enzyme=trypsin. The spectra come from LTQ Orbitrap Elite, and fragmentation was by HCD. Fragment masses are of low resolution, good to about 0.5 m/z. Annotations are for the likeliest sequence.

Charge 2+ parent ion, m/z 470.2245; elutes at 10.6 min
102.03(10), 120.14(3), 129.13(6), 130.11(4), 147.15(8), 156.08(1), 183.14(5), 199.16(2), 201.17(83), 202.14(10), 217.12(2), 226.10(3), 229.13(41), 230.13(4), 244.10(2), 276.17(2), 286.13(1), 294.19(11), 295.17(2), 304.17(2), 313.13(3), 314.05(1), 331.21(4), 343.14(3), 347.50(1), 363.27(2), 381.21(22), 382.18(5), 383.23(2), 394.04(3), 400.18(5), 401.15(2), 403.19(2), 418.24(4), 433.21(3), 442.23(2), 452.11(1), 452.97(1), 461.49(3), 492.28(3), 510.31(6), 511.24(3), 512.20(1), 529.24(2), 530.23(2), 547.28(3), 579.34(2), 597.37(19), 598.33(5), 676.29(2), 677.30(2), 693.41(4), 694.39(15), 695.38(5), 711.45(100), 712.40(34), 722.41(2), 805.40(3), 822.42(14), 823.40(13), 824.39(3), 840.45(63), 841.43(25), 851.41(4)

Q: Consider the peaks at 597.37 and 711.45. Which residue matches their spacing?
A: Gap: 114.08 | Match: asparagine (N) | Residue mass: 114.04

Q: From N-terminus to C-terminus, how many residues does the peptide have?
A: Length: 8 residues.

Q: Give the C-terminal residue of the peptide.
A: K, that is, lysine.

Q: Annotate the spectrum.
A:
- y(1), 147.15
- y(2), 294.19
- y(3), 381.21
- y(4), 510.31
- y(5), 597.37
- y(6), 711.45
- y(7), 840.45
- b(2), 229.13
- b(3), 343.14
- y(1)-H2O, 129.13
- y(3)-H2O, 363.27
- y(4)-H2O, 492.28
- y(5)-H2O, 579.34
- y(6)-H2O, 693.41
- y(6)-NH3, 694.39
- y(7)-H2O, 822.42
- a(2), 201.17
- imm. F, 120.14
- y(3) 13C, 382.18
- y(5) 13C, 598.33
- y(6)-NH3 13C, 695.38
- y(6) 13C, 712.40
- y(7) 13C, 841.43

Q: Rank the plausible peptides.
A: VENSESFK
Match confidence: 99%

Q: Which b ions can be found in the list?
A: b2 and b3.

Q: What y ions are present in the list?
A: y1, y2, y3, y4, y5, y6 and y7.

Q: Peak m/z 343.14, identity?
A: m/z 343.14: b(3), the first 3 residues (VEN), charge 1+.

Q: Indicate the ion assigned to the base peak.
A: Peak m/z 711.45 -> y(6): the last 6 residues (NSESFK), charge 1+.